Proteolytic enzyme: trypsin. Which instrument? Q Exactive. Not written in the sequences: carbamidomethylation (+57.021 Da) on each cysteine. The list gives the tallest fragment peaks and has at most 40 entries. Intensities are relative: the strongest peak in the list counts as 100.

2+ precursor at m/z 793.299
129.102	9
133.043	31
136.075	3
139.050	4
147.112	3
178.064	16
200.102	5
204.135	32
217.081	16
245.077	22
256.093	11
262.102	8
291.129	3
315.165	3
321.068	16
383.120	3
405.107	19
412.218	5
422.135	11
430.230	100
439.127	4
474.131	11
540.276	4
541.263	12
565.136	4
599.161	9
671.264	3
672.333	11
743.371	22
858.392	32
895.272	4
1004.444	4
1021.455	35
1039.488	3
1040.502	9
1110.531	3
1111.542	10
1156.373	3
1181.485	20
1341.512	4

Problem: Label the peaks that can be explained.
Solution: 147.112 y1, 204.135 y2, 430.230 y4, 672.333 y6, 743.371 y7, 858.392 y8, 1021.455 y9, 1181.485 y10, 1341.512 y11, 671.264 y11(2+), 245.077 b2, 405.107 b3, 565.136 b4, 1156.373 b9, 129.102 y1-H2O, 315.165 y3-H2O, 412.218 y4-H2O, 540.276 y5-H2O, 541.263 y5-NH3, 1004.444 y9-NH3, 217.081 a2, 321.068 internal CC, 439.127 internal CYD, 599.161 internal CCYD, 133.043 Imm-C(cam), 136.075 Imm-Y

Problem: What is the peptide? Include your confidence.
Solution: DECCYDANQPEGK
ID confidence: 99%

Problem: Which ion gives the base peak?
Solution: mz=430.230; ion=y4; description=the last 4 residues (PEGK), charge 1+

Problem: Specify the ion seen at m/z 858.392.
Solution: m/z 858.392, ion y8, the last 8 residues (DANQPEGK), charge 1+.

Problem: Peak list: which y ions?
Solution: y1, y2, y4, y6, y7, y8, y9, y10 and y11.

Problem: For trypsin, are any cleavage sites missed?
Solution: No, none.